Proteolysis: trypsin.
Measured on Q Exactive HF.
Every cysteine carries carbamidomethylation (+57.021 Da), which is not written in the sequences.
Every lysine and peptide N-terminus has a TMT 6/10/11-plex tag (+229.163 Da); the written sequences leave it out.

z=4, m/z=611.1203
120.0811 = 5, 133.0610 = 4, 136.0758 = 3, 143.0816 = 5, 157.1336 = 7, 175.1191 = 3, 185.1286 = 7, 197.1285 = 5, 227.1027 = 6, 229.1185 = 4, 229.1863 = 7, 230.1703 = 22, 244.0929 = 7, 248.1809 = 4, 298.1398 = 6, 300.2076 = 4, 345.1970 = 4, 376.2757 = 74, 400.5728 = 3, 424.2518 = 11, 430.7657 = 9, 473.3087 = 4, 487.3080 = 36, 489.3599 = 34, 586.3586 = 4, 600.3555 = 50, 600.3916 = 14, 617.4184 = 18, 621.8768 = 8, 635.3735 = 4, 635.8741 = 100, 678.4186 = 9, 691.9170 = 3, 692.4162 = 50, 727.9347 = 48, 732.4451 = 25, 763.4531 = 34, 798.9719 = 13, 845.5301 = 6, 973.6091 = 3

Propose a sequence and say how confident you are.
DASKLPEAIAAALDQLK - confident, 99%

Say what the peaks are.
int. AA	143.0816
int. AI-CO	157.1336
int. AI	185.1286
int. PE	227.1027
int. LD	229.1185
intact tag	230.1703
int. DQ	244.0929
int. PEA	298.1398
b1	345.1970
y1	376.2757
b4++	430.7657
b5++	487.3080
y2	489.3599
b7++	600.3555
y3-NH3	600.3916
y3	617.4184
b8++	635.8741
b9++	692.4162
b10++	727.9347
y4	732.4451
b11++	763.4531
b12++	798.9719
y5	845.5301
b5	973.6091

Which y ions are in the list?
y1, y2, y3, y4 and y5.